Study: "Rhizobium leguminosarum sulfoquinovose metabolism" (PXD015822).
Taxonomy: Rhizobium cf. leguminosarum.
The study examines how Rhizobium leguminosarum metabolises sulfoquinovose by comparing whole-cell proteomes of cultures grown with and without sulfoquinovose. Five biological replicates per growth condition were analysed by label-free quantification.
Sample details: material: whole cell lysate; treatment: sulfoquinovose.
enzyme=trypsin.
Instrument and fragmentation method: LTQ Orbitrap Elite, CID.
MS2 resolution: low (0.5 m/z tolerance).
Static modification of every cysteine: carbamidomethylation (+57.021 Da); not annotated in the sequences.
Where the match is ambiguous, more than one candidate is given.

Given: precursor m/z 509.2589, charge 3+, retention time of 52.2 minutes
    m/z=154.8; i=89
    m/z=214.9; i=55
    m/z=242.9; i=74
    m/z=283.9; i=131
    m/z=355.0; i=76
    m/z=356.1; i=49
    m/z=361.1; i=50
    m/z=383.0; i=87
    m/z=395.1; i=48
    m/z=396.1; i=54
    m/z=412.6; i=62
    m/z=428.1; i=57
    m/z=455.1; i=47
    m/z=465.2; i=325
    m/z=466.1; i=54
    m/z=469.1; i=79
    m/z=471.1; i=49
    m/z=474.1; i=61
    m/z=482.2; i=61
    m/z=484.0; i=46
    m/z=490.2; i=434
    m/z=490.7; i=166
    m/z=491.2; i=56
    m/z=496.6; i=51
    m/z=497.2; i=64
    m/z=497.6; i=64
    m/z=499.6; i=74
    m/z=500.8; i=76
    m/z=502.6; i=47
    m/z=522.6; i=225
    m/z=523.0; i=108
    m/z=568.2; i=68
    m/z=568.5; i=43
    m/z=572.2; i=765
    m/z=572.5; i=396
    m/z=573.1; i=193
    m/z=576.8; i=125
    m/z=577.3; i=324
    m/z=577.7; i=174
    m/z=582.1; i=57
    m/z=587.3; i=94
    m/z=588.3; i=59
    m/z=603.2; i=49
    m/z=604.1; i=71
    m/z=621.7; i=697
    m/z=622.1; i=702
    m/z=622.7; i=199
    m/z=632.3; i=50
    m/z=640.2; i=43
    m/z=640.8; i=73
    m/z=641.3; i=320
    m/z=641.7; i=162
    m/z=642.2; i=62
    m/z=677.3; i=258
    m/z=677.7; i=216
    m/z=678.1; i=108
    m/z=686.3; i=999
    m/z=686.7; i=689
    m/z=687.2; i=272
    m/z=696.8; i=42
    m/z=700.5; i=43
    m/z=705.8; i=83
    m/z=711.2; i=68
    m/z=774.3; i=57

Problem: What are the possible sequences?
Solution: GPEVVDFAEQHGLK
Confidence: 99%

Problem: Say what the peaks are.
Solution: y(6)+ (711.2); y(8)++ (465.2); y(9)++ (522.6); y(10)++ (572.2); y(11)++ (622.1); y(12)++ (686.3); b(2)+ (154.8); b(3)+ (283.9); b(5)+ (482.2); b(4)+ or y(7)-H2O++ (383.0)